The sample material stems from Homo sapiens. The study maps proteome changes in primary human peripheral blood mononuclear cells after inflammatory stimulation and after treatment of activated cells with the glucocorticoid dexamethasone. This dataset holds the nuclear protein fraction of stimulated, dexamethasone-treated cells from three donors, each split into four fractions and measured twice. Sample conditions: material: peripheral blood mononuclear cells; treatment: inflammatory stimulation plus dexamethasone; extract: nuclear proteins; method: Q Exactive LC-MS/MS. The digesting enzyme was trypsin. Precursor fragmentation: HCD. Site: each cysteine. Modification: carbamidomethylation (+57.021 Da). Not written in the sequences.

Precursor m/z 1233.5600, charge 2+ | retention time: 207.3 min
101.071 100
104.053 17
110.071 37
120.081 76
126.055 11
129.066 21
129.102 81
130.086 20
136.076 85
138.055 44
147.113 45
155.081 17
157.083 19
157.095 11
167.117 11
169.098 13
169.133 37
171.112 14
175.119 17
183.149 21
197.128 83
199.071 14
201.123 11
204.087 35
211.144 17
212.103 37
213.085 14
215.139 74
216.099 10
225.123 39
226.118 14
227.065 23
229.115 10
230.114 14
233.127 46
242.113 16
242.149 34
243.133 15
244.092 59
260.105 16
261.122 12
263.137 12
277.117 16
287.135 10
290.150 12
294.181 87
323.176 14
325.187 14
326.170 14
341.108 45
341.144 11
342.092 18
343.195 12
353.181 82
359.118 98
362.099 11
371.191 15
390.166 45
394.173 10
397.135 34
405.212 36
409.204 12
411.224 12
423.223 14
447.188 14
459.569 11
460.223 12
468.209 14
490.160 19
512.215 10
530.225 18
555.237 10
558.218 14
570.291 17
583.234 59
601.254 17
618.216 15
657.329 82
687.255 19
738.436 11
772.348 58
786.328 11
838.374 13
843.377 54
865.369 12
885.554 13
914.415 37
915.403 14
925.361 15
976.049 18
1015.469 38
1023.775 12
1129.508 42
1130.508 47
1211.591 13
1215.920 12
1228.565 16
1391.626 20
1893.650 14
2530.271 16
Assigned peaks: {"147.113": "y(1)+", "294.181": "y(2)+", "423.223": "y(3)+", "570.291": "y(4)+", "657.329": "y(5)+", "772.348": "y(6)+", "843.377": "y(7)+", "914.415": "y(8)+", "1015.469": "y(9)+", "1129.508": "y(10)+", "243.133": "b(2)+", "371.191": "b(3)+", "129.102": "y(1)-H2O+", "130.086": "y(1)-NH3+", "405.212": "y(3)-H2O+", "225.123": "b(2)-H2O+", "353.181": "b(3)-H2O+", "468.209": "b(4)-H2O+", "583.234": "b(5)-H2O+", "215.139": "a(2)+", "343.195": "a(3)+", "287.135": "int. NTA", "359.118": "int. QDD", "362.099": "int. DDM", "490.160": "int. QDDM", "101.071": "immonium Q", "104.053": "immonium M", "120.081": "immonium F", "136.076": "immonium Y", "1130.508": "y(10)+ iso1"}
First choice: EIQDDMQTLYVNTAADSFEFK via the M+1 peak
Match confidence: likely, 70%
Other possibilities: EIQDDMQ(deam)TLYVNTAADSFEFK [unlikely, 20%]
The extra dalton could be deamidation or an isotope peak.